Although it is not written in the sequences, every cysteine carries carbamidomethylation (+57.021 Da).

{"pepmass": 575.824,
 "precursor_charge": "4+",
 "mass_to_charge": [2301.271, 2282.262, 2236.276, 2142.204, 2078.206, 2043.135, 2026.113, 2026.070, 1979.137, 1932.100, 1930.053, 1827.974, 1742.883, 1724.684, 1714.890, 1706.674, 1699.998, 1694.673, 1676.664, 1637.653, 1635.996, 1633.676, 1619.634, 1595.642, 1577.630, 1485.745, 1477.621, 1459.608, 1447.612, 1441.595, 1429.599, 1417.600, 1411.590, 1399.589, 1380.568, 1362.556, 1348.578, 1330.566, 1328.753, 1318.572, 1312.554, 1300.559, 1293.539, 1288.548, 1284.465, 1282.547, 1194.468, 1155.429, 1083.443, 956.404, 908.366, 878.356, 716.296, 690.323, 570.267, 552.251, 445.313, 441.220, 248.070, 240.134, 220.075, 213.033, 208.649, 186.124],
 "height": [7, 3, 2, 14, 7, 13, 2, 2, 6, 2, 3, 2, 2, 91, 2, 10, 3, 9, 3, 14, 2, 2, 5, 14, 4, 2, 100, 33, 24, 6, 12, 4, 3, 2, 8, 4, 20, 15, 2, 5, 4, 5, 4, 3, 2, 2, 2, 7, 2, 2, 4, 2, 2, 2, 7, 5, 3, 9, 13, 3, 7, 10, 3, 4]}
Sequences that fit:
1. GTVLDDSRARGKPM(ox)ELIIGKK 0.85
2. another sequence or form 0.15
Calculated mass: 2299.2682 Da | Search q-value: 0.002 | Taxon: Homo sapiens | Specificity: one end was not made by the enzyme | Order not shown by the fragments: G1-T2, S7-L16, I18-G19
Annotated peaks: 2142.204 = y19; 2043.135 = y18; 2078.206 = y19-CH4SO; 1979.137 = y18-CH4SO; 1699.998 = y15; 240.134 = b3-H2O; 1930.053 = y17; 445.313 = y4; 2026.113 = y18-NH3; 2026.070 = b19; 1635.996 = y15-CH4SO; 1714.890 = a16; 1742.883 = b16

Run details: Sampled organism(s): Homo sapiens. The sample: strain: HEK 293T cells (expression host); material: purified recombinant Sgk3 protein; extract: GluC digest. The digesting enzyme was Glu-C. The data come from Q Exactive. Fragments with a clear isotope pattern were recalculated as singly charged ions.